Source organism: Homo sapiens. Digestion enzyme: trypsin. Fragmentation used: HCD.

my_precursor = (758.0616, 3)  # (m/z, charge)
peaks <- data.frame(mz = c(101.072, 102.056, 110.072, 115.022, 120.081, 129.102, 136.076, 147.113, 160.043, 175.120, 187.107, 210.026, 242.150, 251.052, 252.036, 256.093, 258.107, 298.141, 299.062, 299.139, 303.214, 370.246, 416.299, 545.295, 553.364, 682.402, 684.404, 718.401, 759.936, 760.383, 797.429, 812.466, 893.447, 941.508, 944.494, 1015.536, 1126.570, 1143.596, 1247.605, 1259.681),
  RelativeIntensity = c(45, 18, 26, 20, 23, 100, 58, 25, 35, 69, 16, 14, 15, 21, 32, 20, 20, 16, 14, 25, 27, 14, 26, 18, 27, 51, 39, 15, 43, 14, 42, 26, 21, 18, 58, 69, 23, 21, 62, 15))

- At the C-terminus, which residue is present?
  Arginine [R].

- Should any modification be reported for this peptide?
  No.

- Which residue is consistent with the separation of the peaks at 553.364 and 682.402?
  A residue mass of 129.043, that of glutamate (E), matches the observed gap of 129.038.

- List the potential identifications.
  {"KLQNSIQESTQAFDEHLKR": "99%"}

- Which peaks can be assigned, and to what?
  y1+ at 175.120, y8+ at 1015.536, y7+ at 944.494, y5+ at 682.402, imm. Q at 101.072, y6+ at 797.429, b6+ at 684.404, y4+ at 553.364, y2+ at 303.214, imm. H at 110.072, b7+ at 812.466, y3+ at 416.299, imm. F at 120.081, y9-NH3+ at 1126.570, y9+ at 1143.596, internal QE at 258.107, imm. E at 102.056, b8+ at 941.508, internal LQ at 242.150, b3+ at 370.246

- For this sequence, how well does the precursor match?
  The theoretical value, m/z 758.0609, yields a relative error of +1.0 ppm.

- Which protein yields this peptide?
  Cilia- and flagella-associated protein 43 (CFAP43, Q8NDM7), residues 1188 to 1206.